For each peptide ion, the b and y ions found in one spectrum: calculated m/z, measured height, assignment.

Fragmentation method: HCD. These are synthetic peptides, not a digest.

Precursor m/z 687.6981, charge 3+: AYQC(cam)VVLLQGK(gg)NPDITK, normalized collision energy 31
-----
147.113/24 (y1)
235.108/49 (b2)
248.160/32 (y2)
361.245/18 (y3)
363.166/22 (b3)
476.271/8 (y4)
523.197/7 (b4)
573.324/65 (y5)
614.338/33 (y10++)
670.880/31 (y11++)
687.864/37 (b11++)
720.414/18 (y12++)
721.334/12 (b6)
769.949/15 (y13++)
834.418/13 (b7)
849.964/17 (y14++)
929.505/20 (y7)
986.527/100 (y8)
1114.585/37 (y9)
1227.669/44 (y10)
1340.753/23 (y11)
1439.822/13 (y12)
-----

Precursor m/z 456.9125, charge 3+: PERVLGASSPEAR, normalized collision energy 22
-----
236.629/54 (y4++)
246.156/21 (y2)
280.145/18 (y5++)
298.182/11 (b5++)
323.661/7 (y6++)
326.692/4 (b6++)
362.211/21 (b7++)
375.199/7 (y3)
405.727/25 (b8++)
449.243/21 (b9++)
472.251/100 (y4)
559.283/29 (y5)
562.291/7 (b11++)
571.817/7 (y11++)
595.356/7 (b5)
636.339/18 (y12++)
646.315/29 (y6)
652.378/11 (b6)
723.415/25 (b7)
774.374/11 (y8)
810.447/14 (b8)
897.479/14 (b9)
-----

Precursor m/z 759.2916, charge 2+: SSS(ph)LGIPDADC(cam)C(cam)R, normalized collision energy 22
-----
447.166/1 (y7++)
512.175/5 (b5)
610.207/2 (y4)
625.259/7 (b6)
672.260/1 (y11++)
681.244/3 (y5)
893.324/100 (y7)
1006.408/3 (y8)
1063.430/10 (y9)
1176.514/1 (y10)
-----

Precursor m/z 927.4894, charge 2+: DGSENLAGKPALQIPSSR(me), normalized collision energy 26
-----
460.251/26 (y4)
503.173/3 (b5)
555.835/4 (y10++)
573.336/5 (y5)
616.257/15 (b6)
687.294/17 (b7)
701.394/11 (y6)
733.428/13 (y14++)
744.316/5 (b8)
869.976/43 (y17++)
872.411/22 (b9)
982.568/100 (y9)
1110.663/4 (y10)
1167.684/27 (y11)
1238.722/16 (y12)
1281.643/4 (b13)
1394.727/7 (b14)
-----